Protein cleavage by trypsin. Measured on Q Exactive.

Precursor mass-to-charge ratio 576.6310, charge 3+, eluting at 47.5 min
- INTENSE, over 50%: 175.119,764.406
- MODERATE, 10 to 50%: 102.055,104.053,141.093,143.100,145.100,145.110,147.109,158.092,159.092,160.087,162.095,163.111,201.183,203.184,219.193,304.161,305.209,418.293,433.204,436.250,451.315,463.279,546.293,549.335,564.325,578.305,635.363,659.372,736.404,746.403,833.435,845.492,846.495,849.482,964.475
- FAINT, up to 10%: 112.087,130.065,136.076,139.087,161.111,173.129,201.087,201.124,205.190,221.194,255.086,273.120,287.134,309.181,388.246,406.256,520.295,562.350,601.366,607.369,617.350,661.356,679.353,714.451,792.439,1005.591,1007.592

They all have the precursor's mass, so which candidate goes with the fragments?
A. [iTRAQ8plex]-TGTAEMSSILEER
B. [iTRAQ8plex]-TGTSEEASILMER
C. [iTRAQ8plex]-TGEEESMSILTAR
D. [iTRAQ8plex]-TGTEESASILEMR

Best fit: A
Matches among the b and y ions: 13 for A, 5 for B, 3 for C and 4 for D.

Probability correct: 99%
Identified fragments:
175.119 → y1+
304.161 → y2+
433.204 → y3+
546.293 → y4+
659.372 → y5+
746.403 → y6+
833.435 → y7+
964.475 → y8+
406.256 → b1+
463.279 → b2+
564.325 → b3+
635.363 → b4+
764.406 → b5+
158.092 → y1-NH3+
287.134 → y2-NH3+
617.350 → b4-H2O+
607.369 → a4+
173.129 → int SI-CO
201.087 → int AE
201.124 → int SI
102.055 → imm(E)
104.053 → imm(M)
112.087 → imm(R-NH3)
305.209 → tag ion